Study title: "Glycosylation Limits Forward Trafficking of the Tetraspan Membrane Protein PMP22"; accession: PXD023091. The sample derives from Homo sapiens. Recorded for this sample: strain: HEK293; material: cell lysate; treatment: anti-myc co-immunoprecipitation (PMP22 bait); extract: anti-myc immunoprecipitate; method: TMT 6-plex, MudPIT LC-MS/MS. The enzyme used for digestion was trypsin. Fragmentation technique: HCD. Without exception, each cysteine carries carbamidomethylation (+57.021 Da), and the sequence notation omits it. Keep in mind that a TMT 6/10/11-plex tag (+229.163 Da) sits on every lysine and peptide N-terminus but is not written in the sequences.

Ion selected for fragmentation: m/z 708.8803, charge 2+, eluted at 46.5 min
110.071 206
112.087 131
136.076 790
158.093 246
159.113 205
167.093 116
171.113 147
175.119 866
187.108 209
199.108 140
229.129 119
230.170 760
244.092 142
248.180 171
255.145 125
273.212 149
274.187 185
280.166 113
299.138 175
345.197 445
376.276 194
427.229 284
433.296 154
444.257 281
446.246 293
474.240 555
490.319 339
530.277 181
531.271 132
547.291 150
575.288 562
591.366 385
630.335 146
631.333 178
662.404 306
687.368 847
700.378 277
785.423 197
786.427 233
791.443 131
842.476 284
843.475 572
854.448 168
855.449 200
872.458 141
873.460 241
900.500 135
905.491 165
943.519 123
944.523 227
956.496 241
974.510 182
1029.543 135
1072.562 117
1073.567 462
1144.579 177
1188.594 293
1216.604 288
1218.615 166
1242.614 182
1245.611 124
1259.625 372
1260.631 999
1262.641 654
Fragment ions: y1 (175.119) | intact tag (230.170) | b3 (575.288) | b2 (474.240) | b1 (345.197) | a2 (446.246) | y4-17 (427.229) | y8 (842.476) | y4 (444.257) | y1-17 (158.093) | b5 (785.423) | b6-18 (854.448) | a3 (547.291) | b6 (872.458) | imm. R-17 (112.087) | y9 (943.519) | y2-17 (229.129) | y10 (1072.562)
Proposed peptide: DETPLSTPTAR
Probability: 0.99
Molecular formula: C57[13C]4H102N15[15N]O22
Calculated mass: 1415.7459 Da
Precursor error: +0.1 ppm
Intensity explained: 32%
Bonds covered: 7 of 10
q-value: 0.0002
From protein: Dachshund homolog 1 (DACH1, Q9UI36)
Taxon: Homo sapiens
Residues the ladder does not order: P4-L5, P8-A10